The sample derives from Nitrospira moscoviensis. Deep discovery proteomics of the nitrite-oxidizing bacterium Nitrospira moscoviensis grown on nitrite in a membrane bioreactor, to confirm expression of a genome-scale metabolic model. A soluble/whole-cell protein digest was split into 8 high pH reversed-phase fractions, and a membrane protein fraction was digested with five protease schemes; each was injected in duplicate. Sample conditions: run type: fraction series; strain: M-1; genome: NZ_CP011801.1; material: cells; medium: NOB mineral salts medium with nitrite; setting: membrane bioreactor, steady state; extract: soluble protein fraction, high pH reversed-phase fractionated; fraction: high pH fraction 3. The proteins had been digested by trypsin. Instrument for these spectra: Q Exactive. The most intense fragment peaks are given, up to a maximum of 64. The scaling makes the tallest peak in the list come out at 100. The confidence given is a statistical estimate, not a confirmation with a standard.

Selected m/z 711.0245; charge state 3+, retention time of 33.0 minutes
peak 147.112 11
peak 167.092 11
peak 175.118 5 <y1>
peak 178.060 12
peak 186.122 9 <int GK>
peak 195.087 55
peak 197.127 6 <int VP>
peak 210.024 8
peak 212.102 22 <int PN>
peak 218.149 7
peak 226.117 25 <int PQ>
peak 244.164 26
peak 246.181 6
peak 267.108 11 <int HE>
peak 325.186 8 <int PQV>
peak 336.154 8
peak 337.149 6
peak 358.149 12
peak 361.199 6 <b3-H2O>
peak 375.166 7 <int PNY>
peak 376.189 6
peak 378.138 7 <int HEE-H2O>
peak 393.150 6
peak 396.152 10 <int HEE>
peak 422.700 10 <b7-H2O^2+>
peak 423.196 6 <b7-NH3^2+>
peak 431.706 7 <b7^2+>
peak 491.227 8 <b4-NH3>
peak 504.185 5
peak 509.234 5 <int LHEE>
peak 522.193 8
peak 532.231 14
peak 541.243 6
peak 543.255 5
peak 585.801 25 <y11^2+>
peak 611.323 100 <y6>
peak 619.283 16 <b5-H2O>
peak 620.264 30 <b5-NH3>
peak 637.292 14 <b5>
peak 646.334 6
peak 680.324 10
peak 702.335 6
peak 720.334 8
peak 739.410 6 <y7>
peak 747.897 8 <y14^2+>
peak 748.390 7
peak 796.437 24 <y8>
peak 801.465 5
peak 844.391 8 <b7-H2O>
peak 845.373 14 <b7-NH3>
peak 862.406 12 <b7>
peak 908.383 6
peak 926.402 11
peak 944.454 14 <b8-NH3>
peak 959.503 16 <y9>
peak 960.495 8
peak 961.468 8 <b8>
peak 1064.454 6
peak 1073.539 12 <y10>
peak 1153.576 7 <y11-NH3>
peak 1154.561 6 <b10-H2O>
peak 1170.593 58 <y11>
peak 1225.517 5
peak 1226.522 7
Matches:
1. QLHEEPQVPNYGKPGQGPR: very strong, 99%
Chemical formula: C93H143N29O29
Matched intensity: 64%
Cleavages seen: 9 of 18
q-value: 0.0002
Source protein: Methionine aminopeptidase (map, A0A0K2G9K7)
Location: 173-191
Species: Nitrospira moscoviensis
Neutral mass: 2130.052 Da